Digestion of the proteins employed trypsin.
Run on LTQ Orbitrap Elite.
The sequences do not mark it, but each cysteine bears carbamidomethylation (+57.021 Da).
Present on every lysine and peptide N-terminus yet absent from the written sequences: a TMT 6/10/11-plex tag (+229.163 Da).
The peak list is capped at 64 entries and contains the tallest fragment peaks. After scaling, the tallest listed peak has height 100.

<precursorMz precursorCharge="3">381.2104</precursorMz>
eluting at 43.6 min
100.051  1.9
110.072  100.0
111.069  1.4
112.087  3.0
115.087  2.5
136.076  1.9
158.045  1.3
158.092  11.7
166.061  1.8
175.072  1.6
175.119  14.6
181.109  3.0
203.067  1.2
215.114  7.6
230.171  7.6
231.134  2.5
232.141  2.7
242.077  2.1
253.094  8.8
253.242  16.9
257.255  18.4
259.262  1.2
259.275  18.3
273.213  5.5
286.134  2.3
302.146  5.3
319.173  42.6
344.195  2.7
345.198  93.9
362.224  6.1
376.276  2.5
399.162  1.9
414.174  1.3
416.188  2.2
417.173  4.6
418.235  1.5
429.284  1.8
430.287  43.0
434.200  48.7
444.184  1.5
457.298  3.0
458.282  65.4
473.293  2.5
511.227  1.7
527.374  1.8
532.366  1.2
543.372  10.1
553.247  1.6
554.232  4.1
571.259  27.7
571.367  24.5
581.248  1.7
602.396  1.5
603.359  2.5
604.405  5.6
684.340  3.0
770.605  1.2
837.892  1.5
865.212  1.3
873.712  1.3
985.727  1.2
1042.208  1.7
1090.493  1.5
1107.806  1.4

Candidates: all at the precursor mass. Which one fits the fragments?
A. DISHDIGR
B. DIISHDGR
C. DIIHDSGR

DIIHDSGR, labeled C.

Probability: 99%
Peak identities: 110.072 (imm H); 112.087 (imm R-17); 158.092 (y(1)-17); 175.072 (internal DS-28); 175.119 (y(1)); 203.067 (internal DS); 215.114 (y(2)-17); 230.171 (intact tag); 232.141 (y(2)); 253.094 (internal HD); 286.134 (y(5)(2+)); 302.146 (y(3)-17); 319.173 (y(3)); 345.198 (b(1)); 416.188 (y(4)-18); 417.173 (y(4)-17); 430.287 (a(2)); 434.200 (y(4)); 458.282 (b(2)); 543.372 (a(3)); 553.247 (y(5)-18); 554.232 (y(5)-17); 571.259 (y(5)); 571.367 (b(3)); 684.340 (y(6))